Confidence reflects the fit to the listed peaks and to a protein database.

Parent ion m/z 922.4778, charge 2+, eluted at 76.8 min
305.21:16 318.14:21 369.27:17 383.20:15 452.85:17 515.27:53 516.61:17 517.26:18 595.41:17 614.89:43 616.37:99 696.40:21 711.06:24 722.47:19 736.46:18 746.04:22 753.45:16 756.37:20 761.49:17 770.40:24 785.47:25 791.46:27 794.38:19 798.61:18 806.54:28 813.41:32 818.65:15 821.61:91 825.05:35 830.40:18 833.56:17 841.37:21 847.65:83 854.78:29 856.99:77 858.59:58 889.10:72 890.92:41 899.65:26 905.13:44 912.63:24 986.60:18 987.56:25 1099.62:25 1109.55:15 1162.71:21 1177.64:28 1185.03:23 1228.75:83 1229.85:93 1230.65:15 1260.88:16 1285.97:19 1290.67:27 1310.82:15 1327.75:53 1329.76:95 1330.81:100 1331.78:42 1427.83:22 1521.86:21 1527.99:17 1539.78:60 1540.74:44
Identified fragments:
- y3 +TAN, 305.21
- y5 +PI, 515.27
- y6 +T, 616.37
- y8 +IE, 858.59
- y13, 1327.75
- b3 +GLM(+15.99), 318.14
- b5 +AK, 517.26
- b10, 986.60
- b11 +I, 1099.62
- b12 +E, 1228.75
- b12++, 614.89
- b13 +T, 1329.76
- b15 +PI, 1539.78
- b15-H2O, 1521.86
- b15 iso1, 1540.74
Candidate: GLM(+15.99)AKPDGSIIETPITAN (confidence 90%)
Modifications: oxidation on M3
Calculated mass: 1842.9397 Da
Intensity explained: 32%
Bond coverage: 7 of 17
Residues the ladder does not order: G1-M3, A4-K5, P6-I10, P14-I15, T16-N18

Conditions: For digestion, trypsin was used. Dissociation method: CID. The fragment scans are low resolution (about ±0.5 m/z).